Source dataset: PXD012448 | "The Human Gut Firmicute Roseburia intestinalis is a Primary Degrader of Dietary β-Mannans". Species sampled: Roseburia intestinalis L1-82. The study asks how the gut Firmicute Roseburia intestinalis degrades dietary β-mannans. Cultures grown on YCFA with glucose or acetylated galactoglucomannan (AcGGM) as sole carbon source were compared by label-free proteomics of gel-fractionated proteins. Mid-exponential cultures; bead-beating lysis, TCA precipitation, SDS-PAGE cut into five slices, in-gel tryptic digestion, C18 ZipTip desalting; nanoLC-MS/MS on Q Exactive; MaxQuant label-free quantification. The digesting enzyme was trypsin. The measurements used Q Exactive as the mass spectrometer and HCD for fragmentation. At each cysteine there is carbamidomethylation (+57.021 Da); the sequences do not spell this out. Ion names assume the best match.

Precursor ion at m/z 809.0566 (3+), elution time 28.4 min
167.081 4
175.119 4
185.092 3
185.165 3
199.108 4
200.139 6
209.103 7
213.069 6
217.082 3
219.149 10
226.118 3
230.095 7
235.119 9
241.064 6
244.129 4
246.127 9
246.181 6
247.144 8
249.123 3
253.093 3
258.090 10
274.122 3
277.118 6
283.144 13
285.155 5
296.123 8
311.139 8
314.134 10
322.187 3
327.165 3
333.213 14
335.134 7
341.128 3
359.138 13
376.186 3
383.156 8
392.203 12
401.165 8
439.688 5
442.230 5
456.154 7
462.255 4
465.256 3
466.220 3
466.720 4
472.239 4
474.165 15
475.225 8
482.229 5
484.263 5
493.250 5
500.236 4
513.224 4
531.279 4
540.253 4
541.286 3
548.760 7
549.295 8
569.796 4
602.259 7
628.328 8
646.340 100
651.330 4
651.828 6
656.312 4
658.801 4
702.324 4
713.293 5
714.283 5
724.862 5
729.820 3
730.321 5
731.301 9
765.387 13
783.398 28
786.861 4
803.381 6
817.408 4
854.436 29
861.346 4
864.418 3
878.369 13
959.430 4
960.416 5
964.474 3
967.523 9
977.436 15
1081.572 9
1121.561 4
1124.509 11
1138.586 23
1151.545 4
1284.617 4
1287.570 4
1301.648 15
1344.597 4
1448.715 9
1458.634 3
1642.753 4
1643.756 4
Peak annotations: 246.181 -> y2 +VK; 333.213 -> y3 +S; 462.255 -> y4 +E; 646.340 -> y6 +PS; 783.398 -> y7 +H; 392.203 -> y7^2; 854.436 -> y8 +A; 967.523 -> y9 +L; 484.263 -> y9^2; 1081.572 -> y10 +N; 541.286 -> y10^2; 1138.586 -> y11 +G; 569.796 -> y11^2; 1301.648 -> y12 +Y; 651.330 -> y12^2; 1448.715 -> y13 +F; 724.862 -> y13^2; 258.090 -> b2 +CP; 359.138 -> b3 +T; 474.165 -> b4 +D; 602.259 -> b5 +K; 731.301 -> b6 +E; 878.369 -> b7 +F; 439.688 -> b7^2; 977.436 -> b8 +V; 1124.509 -> b9 +F; 1287.570 -> b10 +Y; 1344.597 -> b11 +G; 1458.634 -> b12 +N; 729.820 -> b12^2; 1642.753 -> b14 +LA; 531.279 -> y5-H2O; 628.328 -> y6-H2O; 765.387 -> y7-H2O; 1121.561 -> y11-NH3; 1284.617 -> y12-NH3; 341.128 -> b3-H2O; 456.154 -> b4-H2O; 713.293 -> b6-H2O; 861.346 -> b7-NH3; 959.430 -> b8-H2O; 960.416 -> b8-NH3; 230.095 -> a2; 803.381 -> parent-NH3^3; 167.081 -> internal PS-H2O; 185.092 -> internal PS; 199.108 -> internal PT; 209.103 -> internal AH; 217.082 -> internal TD; 219.149 -> internal FV-CO; 235.119 -> internal HP; 244.129 -> internal DK; 247.144 -> internal FV; 249.123 -> internal EF-CO; 277.118 -> internal EF; 283.144 -> internal FY-CO; 285.155 -> internal GNL; 296.123 -> internal PTD-H2O; 311.139 -> internal FY; 314.134 -> internal PTD; 322.187 -> internal LAH; 335.134 -> internal YGN; 376.186 -> internal EFV; 401.165 -> internal PSES; 442.230 -> internal PTDK; 500.236 -> internal PSESV; 651.828 -> y12^2 isotope; 730.321 -> b12^2 isotope; 1643.756 -> b14 isotope
Suggested sequence: CPTDKEFVFYGNLAHPSESVK
Match confidence: 99%
PTMs: only the fixed ones
Monoisotopic mass: 2424.1420 Da
Backbone bonds with an ion: 17 of 20
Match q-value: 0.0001
Protein's organism: Roseburia intestinalis
Order not fixed by the main ion series: C1-P2, P16-S17, V20-K21